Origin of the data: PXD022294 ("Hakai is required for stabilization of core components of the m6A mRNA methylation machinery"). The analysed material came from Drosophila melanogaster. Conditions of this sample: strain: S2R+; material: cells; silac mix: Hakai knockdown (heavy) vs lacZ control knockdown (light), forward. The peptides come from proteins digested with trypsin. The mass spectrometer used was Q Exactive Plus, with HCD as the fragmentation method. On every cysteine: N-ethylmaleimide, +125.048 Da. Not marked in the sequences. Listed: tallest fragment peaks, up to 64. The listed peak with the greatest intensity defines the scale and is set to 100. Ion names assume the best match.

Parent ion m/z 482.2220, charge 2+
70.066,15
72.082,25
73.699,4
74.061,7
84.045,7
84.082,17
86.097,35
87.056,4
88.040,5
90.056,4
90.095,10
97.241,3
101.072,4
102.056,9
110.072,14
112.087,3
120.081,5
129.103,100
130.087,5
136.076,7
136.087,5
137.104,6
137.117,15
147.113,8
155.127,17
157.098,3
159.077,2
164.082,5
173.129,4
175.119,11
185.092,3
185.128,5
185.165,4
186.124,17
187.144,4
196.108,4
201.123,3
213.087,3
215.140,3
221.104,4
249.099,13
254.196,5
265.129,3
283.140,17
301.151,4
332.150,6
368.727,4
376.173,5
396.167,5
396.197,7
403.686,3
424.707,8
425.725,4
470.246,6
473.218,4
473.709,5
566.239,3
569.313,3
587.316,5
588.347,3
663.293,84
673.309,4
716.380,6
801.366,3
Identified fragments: y1 +R at 175.119, y3 +YC at 566.239, y4 +P at 663.293, y4++ at 332.150, y5++ +K at 396.197, y6++ +G at 424.707, b3 +DGK at 301.151, b3-H2O at 283.140, a1 at 88.040, prec-H2O++ at 473.218, prec-NH3++ at 473.709, immonium P at 70.066, immonium K-NH3 at 84.082, immonium R-NH3 at 112.087, immonium Y at 136.076
Best match: DGKPYCR
Est. probability: 95%
Modified residues: only the fixed ones
Elemental formula: C41H62N12O13S
Calculated mass: 962.4280 Da
Intensity explained: 32%
Backbone bonds with an ion: 5 of 6
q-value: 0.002
Order not fixed by the main ion series: Y5-C6